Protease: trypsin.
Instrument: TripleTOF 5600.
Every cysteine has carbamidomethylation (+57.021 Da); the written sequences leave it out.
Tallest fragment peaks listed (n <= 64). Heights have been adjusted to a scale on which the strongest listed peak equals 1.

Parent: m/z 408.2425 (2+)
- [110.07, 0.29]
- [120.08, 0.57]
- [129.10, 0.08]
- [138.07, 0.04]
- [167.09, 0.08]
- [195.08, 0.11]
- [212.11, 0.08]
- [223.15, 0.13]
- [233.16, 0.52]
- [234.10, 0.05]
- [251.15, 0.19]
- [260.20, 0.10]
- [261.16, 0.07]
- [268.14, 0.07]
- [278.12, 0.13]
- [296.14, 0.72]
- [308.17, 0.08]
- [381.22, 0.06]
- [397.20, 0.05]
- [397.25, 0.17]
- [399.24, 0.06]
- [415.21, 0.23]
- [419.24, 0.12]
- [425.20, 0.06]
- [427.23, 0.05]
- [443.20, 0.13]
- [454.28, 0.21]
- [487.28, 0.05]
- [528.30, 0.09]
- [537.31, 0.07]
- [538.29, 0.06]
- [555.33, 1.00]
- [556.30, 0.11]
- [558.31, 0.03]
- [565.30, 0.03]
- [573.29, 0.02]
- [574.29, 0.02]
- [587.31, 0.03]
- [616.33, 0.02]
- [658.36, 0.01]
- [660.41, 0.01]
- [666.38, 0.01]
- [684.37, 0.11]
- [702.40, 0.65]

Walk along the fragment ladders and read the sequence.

Converting the precursor at m/z 408.2425 (2+) to neutral mass gives 814.470 Da.

y ladder from the C-terminus, baseline water + proton = 19.018:
y2 260.20: +241.18 = a gap that may be K + L/I (this step gives no order)
y3 397.25: +137.05 = H
y4 454.28: +57.03 = G
y5 555.33: +101.05 = T
y6 702.40: +147.07 = F
Step from the final y ion to the whole peptide (MH+): 113.08 = L/I

b ions, from the N-terminus, starting at a proton (1.007):
b2 261.16: +260.15 = a gap that may be F + L/I (this step gives no order)
b? 556.30: +295.14 = a gap (residues unknown)
From the final b ion to the full peptide (MH+, water subtracted): 241.17 = a gap that may be K + L/I (this step gives no order)

Reading, N- to C-terminus: LFTGH<241.18> (unresolved stretches are given as masses). Mass does not tell L from I, so L stands for either.

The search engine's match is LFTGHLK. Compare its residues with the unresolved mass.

The gap of 241.18 is LK, calculated 241.179.
The peptide's calculated mass is 814.470 Da.

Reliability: confident
Matched peaks:
260.20: y2
397.25: y3
454.28: y4
555.33: y5
702.40: y6
261.16: b2
556.30: b5
129.10: y1-H2O
537.31: y5-H2O
538.29: y5-NH3
684.37: y6-H2O
233.16: a2
528.30: a5
399.24: parent-H2O++
251.15: internal HL
296.14: internal TGH
110.07: H immonium
120.08: F immonium